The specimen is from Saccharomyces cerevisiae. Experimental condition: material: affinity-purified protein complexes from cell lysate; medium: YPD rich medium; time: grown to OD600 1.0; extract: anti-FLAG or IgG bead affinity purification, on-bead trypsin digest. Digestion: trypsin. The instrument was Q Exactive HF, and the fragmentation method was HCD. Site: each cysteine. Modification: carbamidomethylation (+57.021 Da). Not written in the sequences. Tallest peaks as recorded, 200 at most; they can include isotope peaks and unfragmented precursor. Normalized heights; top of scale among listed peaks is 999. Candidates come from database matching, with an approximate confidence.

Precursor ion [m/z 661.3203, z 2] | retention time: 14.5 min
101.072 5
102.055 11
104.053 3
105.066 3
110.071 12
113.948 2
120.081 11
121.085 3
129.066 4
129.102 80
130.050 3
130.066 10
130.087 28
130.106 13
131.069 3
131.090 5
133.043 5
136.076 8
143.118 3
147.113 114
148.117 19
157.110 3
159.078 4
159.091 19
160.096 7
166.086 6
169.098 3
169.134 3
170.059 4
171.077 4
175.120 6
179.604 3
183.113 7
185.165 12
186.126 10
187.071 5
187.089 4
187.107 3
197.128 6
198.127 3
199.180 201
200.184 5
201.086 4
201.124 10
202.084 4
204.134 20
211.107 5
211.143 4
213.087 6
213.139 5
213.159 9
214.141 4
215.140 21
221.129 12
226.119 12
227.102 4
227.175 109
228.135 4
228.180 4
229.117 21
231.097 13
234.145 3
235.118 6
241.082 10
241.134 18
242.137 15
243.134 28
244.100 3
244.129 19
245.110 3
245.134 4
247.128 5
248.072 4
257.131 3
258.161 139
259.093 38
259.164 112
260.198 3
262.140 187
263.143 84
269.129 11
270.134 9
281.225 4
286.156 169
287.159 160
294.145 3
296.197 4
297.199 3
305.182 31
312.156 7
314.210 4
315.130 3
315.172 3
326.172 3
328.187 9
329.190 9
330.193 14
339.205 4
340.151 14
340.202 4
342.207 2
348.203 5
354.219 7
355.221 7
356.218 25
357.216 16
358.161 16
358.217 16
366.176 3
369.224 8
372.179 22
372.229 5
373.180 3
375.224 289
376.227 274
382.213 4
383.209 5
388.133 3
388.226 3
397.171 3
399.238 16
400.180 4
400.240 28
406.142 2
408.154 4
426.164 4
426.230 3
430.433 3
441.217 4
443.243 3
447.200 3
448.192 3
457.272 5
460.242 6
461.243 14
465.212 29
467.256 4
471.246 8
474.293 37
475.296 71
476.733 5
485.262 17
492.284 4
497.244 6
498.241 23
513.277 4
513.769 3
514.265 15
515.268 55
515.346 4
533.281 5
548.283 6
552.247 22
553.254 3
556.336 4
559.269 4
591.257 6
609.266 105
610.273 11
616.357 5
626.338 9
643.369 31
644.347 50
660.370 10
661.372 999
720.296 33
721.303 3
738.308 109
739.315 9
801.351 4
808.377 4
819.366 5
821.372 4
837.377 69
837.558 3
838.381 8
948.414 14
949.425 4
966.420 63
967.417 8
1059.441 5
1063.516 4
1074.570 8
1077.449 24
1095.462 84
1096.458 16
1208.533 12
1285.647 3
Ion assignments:
* 199.180 = a2
* 147.113 = y1
* 227.175 = b2
* 738.308 = y7
* 609.266 = y6
* 1095.462 = y10
* 129.102 = y1-H2O
* 837.377 = y8
* 966.420 = y9
* 720.296 = y7-H2O
* 305.182 = y3
* 465.212 = y4
* 130.087 = y1-NH3
* 356.218 = b3
* 1077.449 = y10-H2O
* 372.179 = internal-LEE
* 552.247 = y5
* 204.134 = y2
* 148.117 = y1 isotope
* 485.262 = b4
* 358.161 = internal-EEV
* 1096.458 = y10 isotope
* 948.414 = y9-H2O
* 340.151 = internal-EEV-H2O
* 610.273 = y6 isotope
* 102.055 = imm(E)
* 739.315 = y7 isotope
* 471.246 = internal-LEEV
* 838.381 = y8 isotope
* 967.417 = y9 isotope
* 591.257 = y6-H2O
* 200.184 = a2 isotope
* 131.090 = y1-NH3 isotope
* 819.366 = y8-H2O
* 133.043 = imm(C(cam))
* 949.425 = y9-H2O isotope
* 228.180 = b2 isotope
* 721.303 = y7-H2O isotope
* 553.254 = y5 isotope
* 373.180 = internal-LEE isotope
* 187.107 = y2-NH3
* 447.200 = y4-H2O
* 406.142 = internal-GSCT
Likeliest peptide: LLEEVEGSCTGK
Conf.: high
Modified residues: only the fixed ones
Error: +2.2 ppm
Share of listed intensity explained: 28%
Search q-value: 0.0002
Species: Saccharomyces cerevisiae